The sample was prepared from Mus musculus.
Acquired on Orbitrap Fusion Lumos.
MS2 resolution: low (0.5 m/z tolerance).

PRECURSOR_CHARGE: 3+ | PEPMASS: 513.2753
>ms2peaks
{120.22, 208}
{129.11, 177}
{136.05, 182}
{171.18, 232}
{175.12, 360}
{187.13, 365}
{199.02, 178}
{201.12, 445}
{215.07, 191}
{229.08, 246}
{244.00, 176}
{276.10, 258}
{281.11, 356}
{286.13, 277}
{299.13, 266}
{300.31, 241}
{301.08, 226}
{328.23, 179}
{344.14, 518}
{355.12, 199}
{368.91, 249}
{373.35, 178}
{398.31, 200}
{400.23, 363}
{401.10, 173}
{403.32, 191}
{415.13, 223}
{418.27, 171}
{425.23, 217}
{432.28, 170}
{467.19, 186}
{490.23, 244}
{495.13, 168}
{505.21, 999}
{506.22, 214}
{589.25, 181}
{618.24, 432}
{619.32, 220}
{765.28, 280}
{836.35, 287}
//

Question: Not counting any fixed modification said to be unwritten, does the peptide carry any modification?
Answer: Yes, this peptide has oxidation on M3.

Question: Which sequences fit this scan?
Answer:
- TLM[+15.9949]QVLAFLSQDR (very high, 99%)

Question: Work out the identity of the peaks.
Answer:
* 175.12 = y1 +R
* 418.27 = y3 +QD
* 505.21 = y4 +S
* 618.24 = y5 +L
* 765.28 = y6 +F
* 836.35 = y7 +A
* 215.07 = b2 +TL
* 490.23 = b4 +M[+15.9949]Q
* 589.25 = b5 +V
* 344.14 = b3-H2O
* 187.13 = a2
* 506.22 = y4 M+1
* 619.32 = y5 M+1

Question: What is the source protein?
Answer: NIF3-like protein 1 (Nif3l1, Q9EQ80), residues 216 to 228.